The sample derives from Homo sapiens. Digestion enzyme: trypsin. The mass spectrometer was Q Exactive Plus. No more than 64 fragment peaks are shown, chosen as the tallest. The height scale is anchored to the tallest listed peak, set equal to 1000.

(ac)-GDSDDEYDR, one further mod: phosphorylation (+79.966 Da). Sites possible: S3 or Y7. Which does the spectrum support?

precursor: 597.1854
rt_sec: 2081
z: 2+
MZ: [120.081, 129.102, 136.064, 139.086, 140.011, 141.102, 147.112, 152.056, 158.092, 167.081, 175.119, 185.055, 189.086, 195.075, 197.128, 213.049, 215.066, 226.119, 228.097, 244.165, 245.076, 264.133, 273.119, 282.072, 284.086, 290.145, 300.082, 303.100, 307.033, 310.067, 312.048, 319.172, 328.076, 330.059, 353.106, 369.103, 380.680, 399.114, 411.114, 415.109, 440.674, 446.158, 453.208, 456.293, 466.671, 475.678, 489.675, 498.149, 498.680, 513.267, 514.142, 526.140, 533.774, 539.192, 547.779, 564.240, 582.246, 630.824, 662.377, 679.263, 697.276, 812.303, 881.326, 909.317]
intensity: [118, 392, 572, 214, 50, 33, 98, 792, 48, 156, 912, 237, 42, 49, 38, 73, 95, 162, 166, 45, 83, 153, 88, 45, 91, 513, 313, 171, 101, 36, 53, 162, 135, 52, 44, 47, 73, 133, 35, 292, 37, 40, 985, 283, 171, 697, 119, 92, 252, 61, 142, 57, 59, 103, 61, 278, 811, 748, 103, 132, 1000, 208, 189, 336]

On the basis of y3+ at 453.208, y4+ at 582.246 and y5+ at 697.276, the site that fits is S3, not Y7. The site of modification is S3; the peptide is (ac)-GDS(ph)DDEYDR.

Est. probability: 0.99
Interpreted peaks:
* 158.092 = y1-NH3+
* 175.119 = y1+
* 215.066 = b2+
* 245.076 = internal DE
* 273.119 = y2-NH3+
* 284.086 = b3-H3PO4+
* 290.145 = y2+
* 399.114 = b4-H3PO4+
* 453.208 = y3+
* 498.680 = y8-H3PO4++
* 514.142 = b5-H3PO4+
* 564.240 = y4-H2O+
* 582.246 = y4+
* 679.263 = y5-H2O+
* 697.276 = y5+
* 812.303 = y6+
* 881.326 = y7-H3PO4+